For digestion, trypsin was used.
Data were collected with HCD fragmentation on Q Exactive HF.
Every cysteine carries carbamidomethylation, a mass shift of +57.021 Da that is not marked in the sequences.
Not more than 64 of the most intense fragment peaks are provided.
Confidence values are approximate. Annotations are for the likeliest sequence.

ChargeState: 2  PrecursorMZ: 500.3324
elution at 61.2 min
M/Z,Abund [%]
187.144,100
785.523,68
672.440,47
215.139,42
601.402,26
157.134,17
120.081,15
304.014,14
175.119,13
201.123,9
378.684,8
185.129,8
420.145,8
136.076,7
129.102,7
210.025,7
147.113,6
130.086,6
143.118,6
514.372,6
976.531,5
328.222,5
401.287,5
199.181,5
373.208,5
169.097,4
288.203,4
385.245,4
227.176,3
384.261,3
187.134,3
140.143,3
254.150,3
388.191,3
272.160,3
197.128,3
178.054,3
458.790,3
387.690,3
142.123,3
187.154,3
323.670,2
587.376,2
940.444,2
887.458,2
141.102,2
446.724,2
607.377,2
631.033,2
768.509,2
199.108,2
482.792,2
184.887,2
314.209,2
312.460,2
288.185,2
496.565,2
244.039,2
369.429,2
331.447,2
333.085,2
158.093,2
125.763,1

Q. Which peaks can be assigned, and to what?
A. 175.119 [y1 +R], 288.203 [y2 +L], 401.287 [y3 +L], 514.372 [y4 +I], 601.402 [y5 +S], 672.440 [y6 +A], 785.523 [y7 +L], 215.139 [b2 +TL], 328.222 [b3 +L], 158.093 [y1-NH3], 384.261 [y3-NH3], 197.128 [b2-H2O], 187.144 [a2], 157.134 [internal LA-CO], 185.129 [internal LA], 199.181 [internal LL-CO], 201.123 [internal SI], 227.176 [internal LL], 254.150 [internal LAS-H2O], 272.160 [internal LAS], 314.209 [internal SIL], 385.245 [internal LLAS]

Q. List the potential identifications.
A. TLLASILLR
Estimated probability: 99%

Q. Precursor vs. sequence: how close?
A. The theoretical value, m/z 500.3317, yields a relative error of +1.4 ppm.

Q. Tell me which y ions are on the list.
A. y1, y2, y3, y4, y5, y6 and y7.

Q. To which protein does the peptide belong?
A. Ras GTPase-activating protein 1 (RASA1, P20936), residues 750 to 758.